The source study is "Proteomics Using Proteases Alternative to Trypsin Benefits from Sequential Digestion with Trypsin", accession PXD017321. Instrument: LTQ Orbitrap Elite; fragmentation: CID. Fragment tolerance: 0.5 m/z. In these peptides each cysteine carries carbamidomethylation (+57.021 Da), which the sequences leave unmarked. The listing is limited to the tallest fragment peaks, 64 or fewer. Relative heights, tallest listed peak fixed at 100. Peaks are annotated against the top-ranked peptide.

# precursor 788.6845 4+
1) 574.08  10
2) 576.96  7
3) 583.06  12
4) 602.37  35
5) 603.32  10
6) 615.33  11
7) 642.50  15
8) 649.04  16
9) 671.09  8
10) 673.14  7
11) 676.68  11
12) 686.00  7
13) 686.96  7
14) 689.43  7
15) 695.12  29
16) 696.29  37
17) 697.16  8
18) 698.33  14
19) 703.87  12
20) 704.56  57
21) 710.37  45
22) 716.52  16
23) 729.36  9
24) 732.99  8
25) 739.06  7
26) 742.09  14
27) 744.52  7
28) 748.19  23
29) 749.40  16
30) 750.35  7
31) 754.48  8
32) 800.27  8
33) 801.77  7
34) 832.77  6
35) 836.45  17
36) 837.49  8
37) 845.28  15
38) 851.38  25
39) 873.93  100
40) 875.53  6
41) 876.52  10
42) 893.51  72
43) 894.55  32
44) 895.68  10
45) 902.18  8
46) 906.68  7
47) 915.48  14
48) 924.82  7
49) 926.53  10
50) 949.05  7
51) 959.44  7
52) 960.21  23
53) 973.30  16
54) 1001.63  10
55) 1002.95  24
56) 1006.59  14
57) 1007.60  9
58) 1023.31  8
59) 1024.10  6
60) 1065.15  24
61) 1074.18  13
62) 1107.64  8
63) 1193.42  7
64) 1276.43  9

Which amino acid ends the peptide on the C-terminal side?
Glutamate, written E.

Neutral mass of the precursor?
3150.709 Da, where the mass equals 4 times (m/z − 1.00728).

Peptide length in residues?
28 residues long.

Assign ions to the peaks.
602.37	y5
749.40	y6 +F
836.45	y7 +S
893.51	y8 +G
1006.59	y9 +I
1107.64	y10 +T
703.87	y13++ +PTT
876.52	b7
695.12	b12++
800.27	b14++ +PL
873.93	b15++ +F
1023.31	b18++ +PTT
875.53	y8-H2O
750.35	y6 M+1
837.49	y7 M+1
894.55	y8 M+1
1007.60	y9 M+1

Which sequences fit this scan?
- TRYAKQQASLKLPLFPTTTIGSFPQTKE | 0.99

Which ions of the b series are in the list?
b7, b12, b14, b15 and b18.

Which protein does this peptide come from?
Probable 5-methyltetrahydropteroyltriglutamate--homocysteine methyltransferase (met26, Q9UT19), residues 423 to 450.